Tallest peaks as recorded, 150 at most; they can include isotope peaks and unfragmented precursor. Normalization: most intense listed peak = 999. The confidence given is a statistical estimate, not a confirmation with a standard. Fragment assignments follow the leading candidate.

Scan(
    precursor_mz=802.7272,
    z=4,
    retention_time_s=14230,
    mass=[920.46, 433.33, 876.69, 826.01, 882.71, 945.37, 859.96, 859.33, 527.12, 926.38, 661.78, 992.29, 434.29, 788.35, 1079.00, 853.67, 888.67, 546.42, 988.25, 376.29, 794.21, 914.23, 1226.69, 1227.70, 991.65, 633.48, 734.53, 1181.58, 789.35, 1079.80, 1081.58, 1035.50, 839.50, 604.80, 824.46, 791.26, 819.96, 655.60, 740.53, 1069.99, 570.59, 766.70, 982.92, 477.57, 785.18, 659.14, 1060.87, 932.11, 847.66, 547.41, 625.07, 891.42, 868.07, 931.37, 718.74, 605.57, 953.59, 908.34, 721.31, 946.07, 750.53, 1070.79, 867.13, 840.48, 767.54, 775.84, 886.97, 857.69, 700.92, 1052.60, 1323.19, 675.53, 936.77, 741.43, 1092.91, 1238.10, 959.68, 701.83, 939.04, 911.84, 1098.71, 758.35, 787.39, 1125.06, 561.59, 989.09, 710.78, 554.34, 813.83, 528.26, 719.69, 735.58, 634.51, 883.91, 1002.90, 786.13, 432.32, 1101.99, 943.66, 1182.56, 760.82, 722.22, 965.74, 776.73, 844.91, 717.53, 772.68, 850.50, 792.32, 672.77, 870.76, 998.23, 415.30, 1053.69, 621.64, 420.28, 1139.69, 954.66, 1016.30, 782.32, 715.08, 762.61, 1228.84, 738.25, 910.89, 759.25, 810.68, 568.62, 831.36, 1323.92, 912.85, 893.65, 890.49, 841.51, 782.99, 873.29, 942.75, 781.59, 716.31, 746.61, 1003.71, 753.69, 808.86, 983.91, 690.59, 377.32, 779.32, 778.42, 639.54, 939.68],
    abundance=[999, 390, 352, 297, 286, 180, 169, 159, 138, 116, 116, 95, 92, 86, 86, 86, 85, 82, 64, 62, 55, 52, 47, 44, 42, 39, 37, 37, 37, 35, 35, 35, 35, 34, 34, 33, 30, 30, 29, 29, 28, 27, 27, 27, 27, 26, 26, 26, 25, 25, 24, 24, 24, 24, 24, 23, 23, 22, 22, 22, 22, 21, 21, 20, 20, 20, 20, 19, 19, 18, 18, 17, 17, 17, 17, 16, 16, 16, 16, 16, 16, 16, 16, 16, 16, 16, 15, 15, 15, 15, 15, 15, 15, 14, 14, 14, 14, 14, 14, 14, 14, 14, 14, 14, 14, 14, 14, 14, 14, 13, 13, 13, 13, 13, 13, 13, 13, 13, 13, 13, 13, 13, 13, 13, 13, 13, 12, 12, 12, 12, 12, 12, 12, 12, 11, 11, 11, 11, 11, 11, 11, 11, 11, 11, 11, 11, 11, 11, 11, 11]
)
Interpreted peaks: y1 +K[TMT6plex] (376.29), y2 +G (433.33), y3 +L (546.42), y4 +S (633.48), y5 +T (734.53), y6 +L (847.66), y14²⁺ (991.65), y14³⁺ (661.78), y16²⁺ +SS (1079.00), b4 (740.53), b5 +V (839.50), b6 +N (953.59), b7²⁺ +V (527.12), b9 +SS (1226.69), y1+i (377.32), y2+i (434.29), y3+i (547.41), y4+i (634.51), y5+i (735.58), b4+i (741.43), b5+i (840.48), b6+i (954.66), b9+i (1227.70)
Assignment: [TMT6plex]-NPLWVNVSSPPLLK[TMT6plex]DELLTSLGK[TMT6plex]
How sure: 99%
PTMs: a TMT 6/10/11-plex tag on the N-terminus, a TMT 6/10/11-plex tag on K14 and a TMT 6/10/11-plex tag on K23 | Mass error: -2.8 ppm | Share of listed intensity explained: 22% | Cleavages seen: 11 of 22 | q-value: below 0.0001 | Source protein: Aldo-keto reductase family 1 member D1 (Akr1d1, P31210) | Taxon: Rattus norvegicus | Residues whose order the peaks leave open: N1-W4, P10-L17

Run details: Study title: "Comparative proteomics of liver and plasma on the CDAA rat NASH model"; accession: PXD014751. Species: Rattus norvegicus. Experimental condition: strain: Han Wistar (RjHan:WI); time: 12 weeks on diet; diet: CDAA and CSAA animals mixed in one TMT plex. Digestion of the proteins employed trypsin. Acquired on Orbitrap Fusion Lumos with CID. The fragment scans are low resolution (about ±0.5 m/z).